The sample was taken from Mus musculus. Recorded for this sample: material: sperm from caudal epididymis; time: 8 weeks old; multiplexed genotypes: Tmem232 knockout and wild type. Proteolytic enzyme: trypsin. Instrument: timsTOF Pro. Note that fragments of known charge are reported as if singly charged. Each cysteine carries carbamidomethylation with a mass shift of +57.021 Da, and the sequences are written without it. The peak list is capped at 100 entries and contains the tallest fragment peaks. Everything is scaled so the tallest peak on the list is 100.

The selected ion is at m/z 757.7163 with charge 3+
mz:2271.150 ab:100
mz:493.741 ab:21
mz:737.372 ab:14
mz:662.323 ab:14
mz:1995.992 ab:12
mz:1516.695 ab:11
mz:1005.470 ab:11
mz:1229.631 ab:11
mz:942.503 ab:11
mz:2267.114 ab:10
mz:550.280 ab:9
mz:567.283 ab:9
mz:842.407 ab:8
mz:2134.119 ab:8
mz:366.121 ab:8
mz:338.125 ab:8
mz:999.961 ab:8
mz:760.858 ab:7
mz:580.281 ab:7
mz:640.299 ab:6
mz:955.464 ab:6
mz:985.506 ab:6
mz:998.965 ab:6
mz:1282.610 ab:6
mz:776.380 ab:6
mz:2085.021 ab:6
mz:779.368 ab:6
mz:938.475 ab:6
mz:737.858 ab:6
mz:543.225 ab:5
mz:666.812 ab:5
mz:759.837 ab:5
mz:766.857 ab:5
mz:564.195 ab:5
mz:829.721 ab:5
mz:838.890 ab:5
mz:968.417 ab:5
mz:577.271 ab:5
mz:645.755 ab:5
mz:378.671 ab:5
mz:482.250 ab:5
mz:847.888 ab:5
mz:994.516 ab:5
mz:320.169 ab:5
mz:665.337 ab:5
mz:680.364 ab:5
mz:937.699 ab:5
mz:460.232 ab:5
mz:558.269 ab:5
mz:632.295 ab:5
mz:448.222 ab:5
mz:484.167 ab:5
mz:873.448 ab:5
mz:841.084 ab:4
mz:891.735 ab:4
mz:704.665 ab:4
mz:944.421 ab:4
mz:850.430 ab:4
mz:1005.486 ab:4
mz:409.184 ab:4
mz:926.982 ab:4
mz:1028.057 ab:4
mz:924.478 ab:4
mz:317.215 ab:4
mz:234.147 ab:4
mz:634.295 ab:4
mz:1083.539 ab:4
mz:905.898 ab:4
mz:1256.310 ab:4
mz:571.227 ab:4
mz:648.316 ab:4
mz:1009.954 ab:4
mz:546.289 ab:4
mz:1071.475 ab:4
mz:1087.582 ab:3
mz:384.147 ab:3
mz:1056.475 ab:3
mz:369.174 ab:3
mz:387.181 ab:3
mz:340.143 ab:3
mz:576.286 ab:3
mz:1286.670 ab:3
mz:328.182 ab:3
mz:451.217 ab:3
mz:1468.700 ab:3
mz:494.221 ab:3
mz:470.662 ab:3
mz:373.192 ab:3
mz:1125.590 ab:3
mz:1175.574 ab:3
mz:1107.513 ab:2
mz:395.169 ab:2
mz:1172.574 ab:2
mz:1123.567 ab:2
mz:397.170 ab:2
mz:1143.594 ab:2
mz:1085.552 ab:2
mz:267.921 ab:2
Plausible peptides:
1. HFQPPEIHLETPASLNPDTK: moderate, 70%
Fragment ions: 493.741 = b8++; 942.503 = y9; 550.280 = b9++; 2134.119 = y19; 985.506 = y18-NH3++; 665.337 = b11++; 460.232 = y4; 924.478 = y9-H2O; 1172.574 = y11